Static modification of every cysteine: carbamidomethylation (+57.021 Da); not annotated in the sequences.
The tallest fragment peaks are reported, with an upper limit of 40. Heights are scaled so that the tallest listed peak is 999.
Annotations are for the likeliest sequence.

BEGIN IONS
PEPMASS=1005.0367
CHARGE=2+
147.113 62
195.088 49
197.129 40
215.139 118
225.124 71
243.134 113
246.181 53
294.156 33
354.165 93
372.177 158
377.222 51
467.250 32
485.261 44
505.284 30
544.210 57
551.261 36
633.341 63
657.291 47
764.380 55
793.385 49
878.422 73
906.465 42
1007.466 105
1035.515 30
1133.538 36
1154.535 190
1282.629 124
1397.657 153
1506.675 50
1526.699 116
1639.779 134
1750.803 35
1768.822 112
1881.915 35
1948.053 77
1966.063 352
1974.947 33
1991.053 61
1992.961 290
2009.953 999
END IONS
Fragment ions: 147.113 y1 | 195.088 b2 | 294.156 b3 | 551.261 b5 | 793.385 b7 | 906.465 b8 | 1035.515 b9
Candidate: HGVQELEIELQSQLSK(carb)K
Certainty: speculative, 25%
Other contenders: HGVQELEIELQSQLSKK(carb) (speculative, 5%); none of these (fair, 70%)

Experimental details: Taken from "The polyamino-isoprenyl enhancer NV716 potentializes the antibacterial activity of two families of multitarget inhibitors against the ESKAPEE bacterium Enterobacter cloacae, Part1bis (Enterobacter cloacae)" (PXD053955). Source species: Enterobacter cloacae. The sample: strain: ATCC 23355; material: cell lysate; extract: streptavidin enrichment of click-labelled proteins. Protease used: trypsin. The mass spectrometer used for acquisition was Q Exactive Plus. The peak lists were processed by MaxQuant, which moves fragments of known charge to their 1+ m/z.